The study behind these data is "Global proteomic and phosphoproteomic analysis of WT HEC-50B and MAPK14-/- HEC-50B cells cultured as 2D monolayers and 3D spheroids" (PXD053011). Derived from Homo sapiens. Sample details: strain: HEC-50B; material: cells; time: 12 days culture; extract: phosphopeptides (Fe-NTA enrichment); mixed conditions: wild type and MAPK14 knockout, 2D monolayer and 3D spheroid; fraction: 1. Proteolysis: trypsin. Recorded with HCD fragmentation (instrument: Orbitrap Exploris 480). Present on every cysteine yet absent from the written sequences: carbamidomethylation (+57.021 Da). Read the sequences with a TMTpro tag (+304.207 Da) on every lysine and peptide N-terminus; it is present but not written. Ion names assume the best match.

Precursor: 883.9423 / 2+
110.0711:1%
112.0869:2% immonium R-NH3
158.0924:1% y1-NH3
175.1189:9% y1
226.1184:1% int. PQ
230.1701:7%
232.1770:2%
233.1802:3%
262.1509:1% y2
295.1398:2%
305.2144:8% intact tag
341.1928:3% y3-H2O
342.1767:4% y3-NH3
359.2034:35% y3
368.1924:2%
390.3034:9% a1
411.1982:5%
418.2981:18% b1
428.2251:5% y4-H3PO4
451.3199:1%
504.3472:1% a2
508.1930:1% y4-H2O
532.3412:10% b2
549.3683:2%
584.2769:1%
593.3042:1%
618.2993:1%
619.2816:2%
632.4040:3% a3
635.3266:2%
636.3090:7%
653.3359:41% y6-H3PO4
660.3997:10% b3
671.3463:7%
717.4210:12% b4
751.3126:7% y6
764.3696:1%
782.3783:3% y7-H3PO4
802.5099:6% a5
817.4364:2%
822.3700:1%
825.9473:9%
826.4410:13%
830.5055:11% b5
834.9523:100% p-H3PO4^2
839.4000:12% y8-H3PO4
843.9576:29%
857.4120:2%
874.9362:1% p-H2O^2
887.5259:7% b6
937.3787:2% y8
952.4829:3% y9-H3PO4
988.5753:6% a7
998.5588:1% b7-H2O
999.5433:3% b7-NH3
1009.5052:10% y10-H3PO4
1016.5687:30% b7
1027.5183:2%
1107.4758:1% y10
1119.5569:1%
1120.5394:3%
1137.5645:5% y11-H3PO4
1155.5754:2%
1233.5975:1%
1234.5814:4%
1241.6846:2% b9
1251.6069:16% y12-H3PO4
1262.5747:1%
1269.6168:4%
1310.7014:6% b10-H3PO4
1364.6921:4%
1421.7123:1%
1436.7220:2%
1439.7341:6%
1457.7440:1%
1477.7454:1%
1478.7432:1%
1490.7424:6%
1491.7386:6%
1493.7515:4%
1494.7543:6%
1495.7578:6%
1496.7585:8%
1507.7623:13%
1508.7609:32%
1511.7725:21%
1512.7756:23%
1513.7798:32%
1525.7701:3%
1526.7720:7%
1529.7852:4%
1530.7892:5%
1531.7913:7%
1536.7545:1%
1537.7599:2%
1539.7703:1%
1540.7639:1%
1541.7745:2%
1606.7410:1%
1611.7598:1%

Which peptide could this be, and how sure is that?
LNQGIGEPQS(ph)PSR
Chance of being right: 99%
Runners-up: -

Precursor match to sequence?
m/z (calc) = 883.9415; error = +0.9 ppm.

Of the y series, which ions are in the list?
y1, y2, y3, y6, y8 and y10.

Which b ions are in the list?
b1, b2, b3, b4, b5, b6, b7 and b9.